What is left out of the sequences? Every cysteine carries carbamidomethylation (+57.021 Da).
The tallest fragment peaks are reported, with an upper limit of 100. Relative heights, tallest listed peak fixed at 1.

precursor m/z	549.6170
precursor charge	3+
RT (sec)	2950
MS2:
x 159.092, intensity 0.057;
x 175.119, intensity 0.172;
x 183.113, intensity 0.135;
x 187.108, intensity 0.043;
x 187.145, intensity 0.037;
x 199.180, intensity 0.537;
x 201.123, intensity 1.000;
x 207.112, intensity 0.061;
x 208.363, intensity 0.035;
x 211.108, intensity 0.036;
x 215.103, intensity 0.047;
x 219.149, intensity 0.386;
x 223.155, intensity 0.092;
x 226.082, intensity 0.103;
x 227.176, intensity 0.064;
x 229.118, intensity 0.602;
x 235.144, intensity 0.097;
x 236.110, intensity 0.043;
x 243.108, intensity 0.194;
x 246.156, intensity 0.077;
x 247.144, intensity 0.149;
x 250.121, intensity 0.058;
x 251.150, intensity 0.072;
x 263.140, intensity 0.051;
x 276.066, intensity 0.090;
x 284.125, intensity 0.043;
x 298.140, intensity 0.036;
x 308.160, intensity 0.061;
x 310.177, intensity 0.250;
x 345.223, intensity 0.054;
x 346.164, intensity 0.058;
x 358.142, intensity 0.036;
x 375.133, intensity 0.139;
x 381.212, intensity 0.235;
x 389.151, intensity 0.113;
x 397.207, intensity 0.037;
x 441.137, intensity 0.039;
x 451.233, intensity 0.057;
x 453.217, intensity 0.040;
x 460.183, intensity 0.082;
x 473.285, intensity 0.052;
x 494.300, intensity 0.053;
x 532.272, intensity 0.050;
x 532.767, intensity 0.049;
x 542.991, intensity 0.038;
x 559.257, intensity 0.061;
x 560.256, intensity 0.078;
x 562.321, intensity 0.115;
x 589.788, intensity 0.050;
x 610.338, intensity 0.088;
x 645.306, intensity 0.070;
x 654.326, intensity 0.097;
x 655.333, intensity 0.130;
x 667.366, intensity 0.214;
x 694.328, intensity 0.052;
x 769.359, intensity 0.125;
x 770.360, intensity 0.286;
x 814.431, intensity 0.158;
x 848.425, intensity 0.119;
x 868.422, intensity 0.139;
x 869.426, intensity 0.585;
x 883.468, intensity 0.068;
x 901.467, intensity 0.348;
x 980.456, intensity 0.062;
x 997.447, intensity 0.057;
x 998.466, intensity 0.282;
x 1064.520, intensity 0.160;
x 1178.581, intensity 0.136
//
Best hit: LINQNYSFGHQVAR
Match confidence: 0.99
Modifications: none; Error: -2.0 ppm; Bonds covered: 11 of 13; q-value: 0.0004; From protein: ABC-type transporter, periplasmic component: HAAT family (Rmet_1862, Q1LM85); Precursor neutral mass: 1645.829 Da; Specificity: one end was not made by the enzyme
Marked peaks: 199.180: a2; 901.467: y8; 667.366: y6; 175.119: y1; 1064.520: y9; 814.431: y7; 1178.581: y10; 610.338: y5; 246.156: y2; 645.306: y11-NH3(2+); 883.468: y8-H2O; 227.176: b2; 451.233: y8(2+); 345.223: y3; 473.285: y4; 589.788: y10(2+); 532.767: y9(2+)

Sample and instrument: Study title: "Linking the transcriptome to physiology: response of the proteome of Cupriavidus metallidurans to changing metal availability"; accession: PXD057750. The origin of the sample is Cupriavidus metallidurans CH34. Sample details: medium: Tris-buffered mineral salt medium with sodium gluconate. The protease used was trypsin. Note that the data were acquired on Orbitrap Exploris 480 with HCD fragmentation.